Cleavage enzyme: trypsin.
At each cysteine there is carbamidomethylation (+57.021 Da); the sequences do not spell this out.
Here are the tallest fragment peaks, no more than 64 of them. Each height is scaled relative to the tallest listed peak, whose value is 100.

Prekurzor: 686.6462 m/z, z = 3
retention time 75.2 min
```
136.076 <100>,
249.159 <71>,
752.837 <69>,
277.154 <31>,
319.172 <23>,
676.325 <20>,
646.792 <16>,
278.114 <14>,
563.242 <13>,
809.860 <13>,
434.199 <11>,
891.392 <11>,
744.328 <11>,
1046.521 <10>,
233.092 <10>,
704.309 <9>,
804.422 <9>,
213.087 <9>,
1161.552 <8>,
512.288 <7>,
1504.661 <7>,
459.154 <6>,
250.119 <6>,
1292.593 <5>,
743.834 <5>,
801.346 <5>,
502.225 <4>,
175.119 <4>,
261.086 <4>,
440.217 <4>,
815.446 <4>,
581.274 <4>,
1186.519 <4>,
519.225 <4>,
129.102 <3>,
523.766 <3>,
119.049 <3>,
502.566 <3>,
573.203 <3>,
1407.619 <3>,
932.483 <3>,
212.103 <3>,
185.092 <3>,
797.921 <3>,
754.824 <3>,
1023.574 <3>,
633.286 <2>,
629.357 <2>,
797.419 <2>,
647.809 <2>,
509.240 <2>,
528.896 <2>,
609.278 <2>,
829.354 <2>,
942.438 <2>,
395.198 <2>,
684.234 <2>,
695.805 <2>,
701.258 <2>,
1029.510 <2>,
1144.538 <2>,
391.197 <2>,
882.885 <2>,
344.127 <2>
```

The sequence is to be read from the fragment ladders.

For the precursor at m/z 686.6462 in charge state 3+, the neutral mass is 2056.917 Da.

In the y series, reading runs from the C-terminus and begins at water plus a proton (19.018):
y1 175.119: +156.101 = R
y3 319.172: +144.053 = a gap, perhaps G + S
y4 434.199: +115.027 = D
y5 563.242: +129.043 = E
y6 676.325: +113.083 = L/I
y7 804.422: +128.097 = K
y8 932.483: +128.061 = Q
y9 1046.521: +114.038 = N
y10 1161.552: +115.031 = D
y11 1292.593: +131.041 = M
y12 1407.619: +115.026 = D
y13 1504.661: +97.042 = P
Delta (MH+ - last y): 553.26 = a gap that this step does not resolve

b ions in order from the N-terminus, measured from a proton (1.007):
b2 277.154: +276.147 = a gap, perhaps L/I + Y
b3 440.217: +163.063 = Y

Joining the ladders at b 440.217 and y 1504.661: 114.05 = N

Reading, N- to C-terminus: (276.147 Da)YNPDMDNQKLED(144.053 Da)R (unresolved stretches are given as masses). I and L are not distinguished.

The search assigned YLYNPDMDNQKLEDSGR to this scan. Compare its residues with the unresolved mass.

YL weighs 276.147, for the gap of 276.147.
SG weighs 144.053, for the gap of 144.053.
The whole peptide comes to 2056.916 Da, against 2056.917 measured.

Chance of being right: 99%
Interpreted peaks: imm. Y at 136.076; y1 at 175.119; int(PD-CO) at 185.092; int(NP) at 212.103; int(PD) at 213.087; a2 at 249.159; int(YN-CO) at 250.119; b2 at 277.154; int(YN) at 278.114; y3 at 319.172; int(PDM) at 344.127; int(LYN) at 391.197; y4 at 434.199; b3 at 440.217; int(PDMD) at 459.154; y9(2+) at 523.766; y5 at 563.242; y10(2+) at 581.274; y11(2+) at 646.792; y6 at 676.325; y12-NH3(2+) at 695.805; int(PDMDNQ) at 701.258; y12(2+) at 704.309; y13-H2O(2+) at 743.834; y13-NH3(2+) at 744.328; y13(2+) at 752.837; y14-NH3(2+) at 801.346; y7 at 804.422; y14(2+) at 809.860; y15-NH3(2+) at 882.885; y15(2+) at 891.392; y8 at 932.483; y9 at 1046.521; y10 at 1161.552; y11 at 1292.593; y12 at 1407.619; y13 at 1504.661